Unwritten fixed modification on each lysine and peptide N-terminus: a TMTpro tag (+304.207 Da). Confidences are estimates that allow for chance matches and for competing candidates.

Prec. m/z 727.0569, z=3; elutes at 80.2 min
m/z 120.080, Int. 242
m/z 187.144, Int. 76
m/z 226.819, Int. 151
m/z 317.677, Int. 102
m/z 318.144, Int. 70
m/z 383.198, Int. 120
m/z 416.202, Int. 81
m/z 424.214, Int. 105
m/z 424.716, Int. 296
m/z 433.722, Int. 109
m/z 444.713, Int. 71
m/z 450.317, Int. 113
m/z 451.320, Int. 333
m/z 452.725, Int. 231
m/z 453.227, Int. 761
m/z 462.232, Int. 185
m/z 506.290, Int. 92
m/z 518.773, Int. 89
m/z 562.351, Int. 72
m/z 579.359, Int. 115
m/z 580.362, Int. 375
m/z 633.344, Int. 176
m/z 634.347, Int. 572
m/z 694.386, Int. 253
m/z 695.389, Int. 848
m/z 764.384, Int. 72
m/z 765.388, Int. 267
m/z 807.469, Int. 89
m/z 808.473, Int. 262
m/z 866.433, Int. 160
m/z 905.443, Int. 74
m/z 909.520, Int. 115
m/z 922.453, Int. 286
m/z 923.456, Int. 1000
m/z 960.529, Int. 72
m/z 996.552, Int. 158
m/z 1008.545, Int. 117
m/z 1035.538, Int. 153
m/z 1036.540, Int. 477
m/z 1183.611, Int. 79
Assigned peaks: {"immonium F": 120.080, "y1": 451.320, "b2": 506.290, "y2-H2O": 562.351, "y2": 580.362, "b3": 634.347, "y3": 695.389, "b4": 765.388, "y4": 808.473, "b5": 866.433, "b6-H2O": 905.443, "y5": 909.520, "b6": 923.456, "y6": 996.552, "a7": 1008.545, "b7": 1036.540, "b8": 1183.611}
Best candidate: SNQMTGLFSTIDEK (99%)
Modifications: only the fixed ones
Elemental formula: C82[13C]14H157N19[15N]4O31S
Calculated mass: 2178.1488 Da
Precursor mass error: +0.0 ppm
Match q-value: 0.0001

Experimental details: The enzyme used for digestion was trypsin. Which instrument? Orbitrap Fusion Lumos.